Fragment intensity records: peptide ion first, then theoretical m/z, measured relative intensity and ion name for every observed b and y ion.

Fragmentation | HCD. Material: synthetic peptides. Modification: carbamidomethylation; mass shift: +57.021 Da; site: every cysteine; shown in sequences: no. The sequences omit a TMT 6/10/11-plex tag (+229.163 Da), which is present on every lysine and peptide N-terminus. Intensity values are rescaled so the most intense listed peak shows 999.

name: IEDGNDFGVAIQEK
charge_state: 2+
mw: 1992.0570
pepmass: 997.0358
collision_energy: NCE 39
mz: [343.2543, 376.2757, 472.2969, 505.3183, 587.3238, 633.3769, 644.3453, 746.4610, 758.3882, 817.4981, 873.4152, 916.5665, 973.5880, 1020.4836, 1077.5050, 1120.6564, 1176.5735, 1235.6833, 1247.6106, 1349.7262, 1360.6946, 1406.7477, 1488.7532, 1521.7747, 1617.7958, 1650.8173]
ab: [519, 699, 360, 430, 999, 549, 100, 280, 140, 390, 739, 70, 180, 150, 350, 240, 280, 40, 260, 20, 100, 150, 40, 30, 30, 50]
ann: ["b1", "y1", "b2", "y2", "b3", "y3", "b4", "y4", "b5", "y5", "b6", "y6", "y7", "b7", "b8", "y8", "b9", "y9", "b10", "y10", "b11", "y11", "b12", "y12", "b13", "y13"]

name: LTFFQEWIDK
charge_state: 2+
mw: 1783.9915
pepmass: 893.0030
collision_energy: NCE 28
mz: [343.2543, 376.2757, 444.3019, 491.3027, 591.3704, 604.3867, 738.4388, 790.4661, 866.4974, 919.5087, 995.5400, 1047.5673, 1181.6193, 1194.6356, 1294.7034, 1341.7041, 1409.7302, 1442.7517]
ab: [400, 999, 170, 270, 200, 170, 160, 250, 170, 200, 270, 140, 90, 170, 150, 120, 400, 220]
ann: ["b1", "y1", "b2", "y2", "b3", "y3", "b4", "y4", "b5", "y5", "b6", "y6", "b7", "y7", "b8", "y8", "b9", "y9"]

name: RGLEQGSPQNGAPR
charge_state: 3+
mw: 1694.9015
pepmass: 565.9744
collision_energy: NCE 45
mz: [175.1190, 193.6393, 222.1500, 272.1717, 278.6920, 343.2088, 370.1959, 386.2713, 400.2303, 407.2426, 435.7534, 443.2928, 479.2694, 514.2732, 527.7958, 556.3768, 591.8251, 627.3153, 642.3318, 648.8466, 677.3572, 685.4194, 739.3846, 813.4780, 826.4166, 870.4995, 883.4380, 957.5315, 1011.4966, 1140.5392, 1182.6428, 1253.6233, 1310.6448]
ab: [603, 172, 224, 637, 86, 844, 86, 190, 620, 517, 482, 86, 620, 947, 103, 121, 241, 69, 620, 138, 69, 431, 999, 121, 121, 241, 276, 190, 86, 52, 34, 17, 34]
ann: ["y1", "b1^2", "b2^2", "y2", "b3^2", "y3", "y7^2", "b1", "y4", "b5^2", "b6^2", "b2", "b7^2", "y5", "b8^2", "b3", "b9^2", "y12^2", "y6", "b10^2", "b11^2", "b4", "y7", "b5", "y8", "b6", "y9", "b7", "y10", "y11", "b9", "y12", "y13"]

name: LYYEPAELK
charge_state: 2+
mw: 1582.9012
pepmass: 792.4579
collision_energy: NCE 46
mz: [343.2543, 376.2757, 489.3598, 506.3176, 618.4024, 669.3809, 689.4395, 786.4922, 798.4235, 895.4763, 966.5134]
ab: [999, 350, 200, 649, 90, 200, 60, 150, 140, 30, 20]
ann: ["b1", "y1", "y2", "b2", "y3", "b3", "y4", "y5", "b4", "b5", "b6"]

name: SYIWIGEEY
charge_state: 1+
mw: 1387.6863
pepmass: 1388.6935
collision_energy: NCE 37
mz: [182.0812, 317.2022, 480.2656, 593.3496, 779.4290, 892.5130, 949.5345, 1078.5770]
ab: [10, 370, 999, 879, 290, 50, 40, 20]
ann: ["y1", "b1", "b2", "b3", "b4", "b5", "b6", "b7"]

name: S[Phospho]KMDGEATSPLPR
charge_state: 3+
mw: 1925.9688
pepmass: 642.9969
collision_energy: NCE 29
mz: [175.1190, 272.1717, 377.7169, 397.1686, 443.2371, 482.3085, 500.7506, 529.2613, 569.3406, 593.7826, 629.3011, 670.3882, 741.4254, 765.9110, 870.4680, 876.9358, 885.4669, 927.4894, 1042.5164, 1173.5569]
ab: [270, 120, 80, 100, 120, 150, 999, 60, 110, 190, 150, 110, 180, 240, 30, 40, 90, 529, 90, 50]
ann: ["y1", "y2", "b2^2", "b1", "b3^2", "y4", "b4^2", "b5^2", "y5", "b6^2", "b7^2", "y6", "y7", "y12^2", "y8", "b12^2", "b3", "y9", "y10", "y11"]

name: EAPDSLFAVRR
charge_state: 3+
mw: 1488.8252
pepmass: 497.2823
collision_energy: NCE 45
mz: [175.1190, 215.6479, 251.1664, 324.7007, 331.2201, 359.2128, 381.2427, 424.7587, 430.2499, 482.2722, 501.3256, 527.3027, 530.7985, 566.3171, 642.3297, 648.3940, 658.3640, 729.3616, 761.4781, 842.4457, 848.5101, 963.5370, 989.5141, 1060.5898]
ab: [879, 10, 40, 90, 240, 629, 40, 210, 999, 10, 100, 30, 60, 30, 939, 100, 50, 360, 10, 70, 30, 20, 20, 20]
ann: ["y1", "y3^2", "y4^2", "y5^2", "y2", "b1", "y6^2", "y7^2", "b2", "y8^2", "y4", "b3", "y9^2", "y10^2", "b4", "y5", "b10^2", "b5", "y6", "b6", "y7", "y8", "b7", "y9"]

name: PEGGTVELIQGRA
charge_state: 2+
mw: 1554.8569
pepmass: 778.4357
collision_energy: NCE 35
mz: [246.1561, 303.1775, 431.2361, 456.2656, 513.2870, 544.3202, 570.3085, 657.4042, 671.3562, 733.9119, 770.4246, 786.4468, 885.5153, 899.4672, 986.5629, 1012.5513, 1043.5844, 1100.6058, 1125.6353, 1229.6484, 1253.6938]
ab: [40, 120, 140, 480, 100, 120, 100, 470, 280, 300, 430, 110, 100, 999, 80, 639, 100, 509, 240, 120, 160]
ann: ["y2", "y3", "y4", "b2", "b3", "y5", "b4", "y6", "b5", "b12^2", "b6", "y7", "y8", "b7", "y9", "b8", "y10", "y11", "b9", "y12", "b10"]

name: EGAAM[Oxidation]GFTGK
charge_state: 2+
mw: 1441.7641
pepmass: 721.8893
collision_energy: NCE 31
mz: [359.2128, 376.2757, 416.2343, 433.2972, 487.2714, 534.3448, 558.3085, 681.4133, 705.3439, 738.4348, 762.3654, 885.4702, 909.4338, 956.5073, 1010.4814, 1027.5444, 1067.5029, 1084.5658]
ab: [969, 310, 280, 699, 649, 629, 739, 420, 420, 999, 130, 260, 240, 270, 160, 100, 40, 450]
ann: ["b1", "y1", "b2", "y2", "b3", "y3", "b4", "y4", "b5", "y5", "b6", "y6", "b7", "y7", "b8", "y8", "b9", "y9"]

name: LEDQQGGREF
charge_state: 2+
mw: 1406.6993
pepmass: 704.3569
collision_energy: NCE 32
mz: [166.0863, 343.2543, 472.2969, 557.2961, 565.2729, 587.3238, 621.8174, 715.3824, 821.3900, 843.4410, 900.4624, 936.4170, 957.4839, 1065.4596]
ab: [60, 170, 180, 160, 120, 999, 190, 160, 929, 210, 100, 230, 100, 330]
ann: ["y1", "b1", "b2", "b8^2", "y5", "b3", "b9^2", "b4", "y7", "b5", "b6", "y8", "b7", "y9"]

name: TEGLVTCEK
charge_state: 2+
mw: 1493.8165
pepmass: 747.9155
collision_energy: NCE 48
mz: [331.2179, 376.2757, 460.2605, 505.3183, 517.2819, 518.2889, 630.3660, 665.3490, 729.4344, 766.3967, 830.4821, 865.4651, 1035.5706]
ab: [480, 480, 529, 160, 999, 100, 759, 180, 240, 240, 90, 60, 20]
ann: ["b1", "y1", "b2", "y2", "b3", "y7^2", "b4", "y3", "b5", "y4", "b6", "y5", "y7"]

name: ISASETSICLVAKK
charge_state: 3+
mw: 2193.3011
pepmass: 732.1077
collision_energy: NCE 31
mz: [343.2543, 367.2704, 376.2757, 402.7890, 452.3232, 508.8653, 588.8806, 645.4226, 688.9386, 733.5336, 739.4625, 803.9838, 804.5707, 818.4457, 847.4998, 883.0183, 903.6392, 905.4777, 910.0236, 926.5344, 1176.7539, 1178.5924, 1291.6765, 1376.8700, 1390.7449]
ab: [483, 90, 471, 247, 247, 168, 281, 112, 146, 191, 236, 79, 595, 135, 225, 202, 326, 258, 393, 999, 247, 146, 101, 34, 56]
ann: ["b1", "y2^2", "y1", "y3^2", "y4^2", "y5^2", "y6^2", "y7^2", "y8^2", "y2", "y9^2", "y10^2", "y3", "b6", "y11^2", "y12^2", "y4", "b7", "b13^2", "y13^2", "y6", "b9", "b10", "y8", "b11"]